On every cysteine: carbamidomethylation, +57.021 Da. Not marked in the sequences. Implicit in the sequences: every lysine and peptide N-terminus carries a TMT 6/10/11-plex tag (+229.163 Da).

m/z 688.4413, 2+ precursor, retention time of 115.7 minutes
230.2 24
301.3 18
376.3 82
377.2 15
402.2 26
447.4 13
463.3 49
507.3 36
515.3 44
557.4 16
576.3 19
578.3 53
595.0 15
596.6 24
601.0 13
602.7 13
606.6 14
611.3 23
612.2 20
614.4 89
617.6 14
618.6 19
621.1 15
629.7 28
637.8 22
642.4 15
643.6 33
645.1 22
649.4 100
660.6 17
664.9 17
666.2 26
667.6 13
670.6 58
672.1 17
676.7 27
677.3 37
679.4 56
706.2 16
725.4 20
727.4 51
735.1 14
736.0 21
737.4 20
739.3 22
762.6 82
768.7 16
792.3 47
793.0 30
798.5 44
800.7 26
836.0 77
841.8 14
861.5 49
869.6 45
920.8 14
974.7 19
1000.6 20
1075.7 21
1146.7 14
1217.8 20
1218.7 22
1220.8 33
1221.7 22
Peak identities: 301.3 = b1, 376.3 = y1, 377.2 = y1 iso1, 402.2 = b2, 507.3 = y2, 515.3 = b3, 578.3 = y3, 614.4 = b4, 649.4 = y4, 679.4 = p-H2O++, 727.4 = b5, 762.6 = y5, 798.5 = b6, 861.5 = y6, 869.6 = b7, 974.7 = y7, 1000.6 = b8, 1075.7 = y8
Matches:
  ATLVLAAMK (0.99)
Modifications: only the fixed ones; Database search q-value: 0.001; Source protein: AP-3 complex subunit delta (PAPYR_1973, A0ABQ9YMM5); Protein positions: 545-553; Taxon: Paratrimastix pyriformis; Peptide ends: one end was not made by the enzyme; Order taken from the database: none

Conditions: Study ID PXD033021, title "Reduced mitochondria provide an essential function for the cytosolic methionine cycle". Organism: Paratrimastix pyriformis. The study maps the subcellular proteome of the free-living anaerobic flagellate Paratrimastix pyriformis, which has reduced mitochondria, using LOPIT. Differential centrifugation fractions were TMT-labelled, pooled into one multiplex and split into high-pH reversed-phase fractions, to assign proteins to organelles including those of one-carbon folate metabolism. Recorded for this sample: material: cells; tmt channels: differential centrifugation subcellular fractions (LOPIT). Enzymatic digestion was performed using trypsin. Recorded with CID fragmentation (instrument: Orbitrap Fusion). Fragments were measured at unit resolution, so match them within 0.5 m/z.